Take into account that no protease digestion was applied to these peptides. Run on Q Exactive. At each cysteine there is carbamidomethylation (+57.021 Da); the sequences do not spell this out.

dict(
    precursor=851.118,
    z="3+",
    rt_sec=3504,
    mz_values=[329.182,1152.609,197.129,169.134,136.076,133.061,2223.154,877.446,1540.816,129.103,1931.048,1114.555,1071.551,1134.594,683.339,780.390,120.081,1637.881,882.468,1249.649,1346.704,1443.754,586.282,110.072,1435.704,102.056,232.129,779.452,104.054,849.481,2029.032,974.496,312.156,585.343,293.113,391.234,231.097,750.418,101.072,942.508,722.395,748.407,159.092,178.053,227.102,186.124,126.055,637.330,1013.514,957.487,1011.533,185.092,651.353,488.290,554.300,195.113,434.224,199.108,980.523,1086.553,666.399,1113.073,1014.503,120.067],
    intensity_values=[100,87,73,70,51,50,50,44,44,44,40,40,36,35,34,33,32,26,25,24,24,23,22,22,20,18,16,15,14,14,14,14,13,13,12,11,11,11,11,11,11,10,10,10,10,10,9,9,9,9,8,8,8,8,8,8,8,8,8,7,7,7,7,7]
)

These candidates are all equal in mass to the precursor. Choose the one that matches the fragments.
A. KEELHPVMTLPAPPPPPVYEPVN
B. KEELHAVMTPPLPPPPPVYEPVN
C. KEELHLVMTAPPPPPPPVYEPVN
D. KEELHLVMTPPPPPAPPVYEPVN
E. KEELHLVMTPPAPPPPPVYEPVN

Final answer: C, KEELHLVMTAPPPPPPPVYEPVN.

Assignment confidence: 0.99
What each peak is: E immonium = 102.056, M immonium = 104.054, H immonium = 110.072, y1 = 133.061, Y immonium = 136.076, int. PV-28 = 169.134, b3-18(2+) = 185.092, int. PP = 195.113, int. PV = 197.129, int. EP-28 = 199.108, int. EP = 227.102, y2 = 232.129, int. YE = 293.113, y3-17 = 312.156, y3 = 329.182, int. PPPV = 391.234, int. PPPPV = 488.290, int. PPPVY = 554.300, int. PPPPPV = 585.343, b5 = 637.330, int. PPPPVY = 651.353, int. PPPVYE = 683.339, b13(2+) = 722.395, b6 = 750.418, b7 = 849.481, b8 = 980.523, y9 = 1011.533, b10-18 = 1134.594, b10 = 1152.609, b11 = 1249.649, b12 = 1346.704, b13 = 1443.754, b14 = 1540.816, b15 = 1637.881, b18 = 1931.048, b20 = 2223.154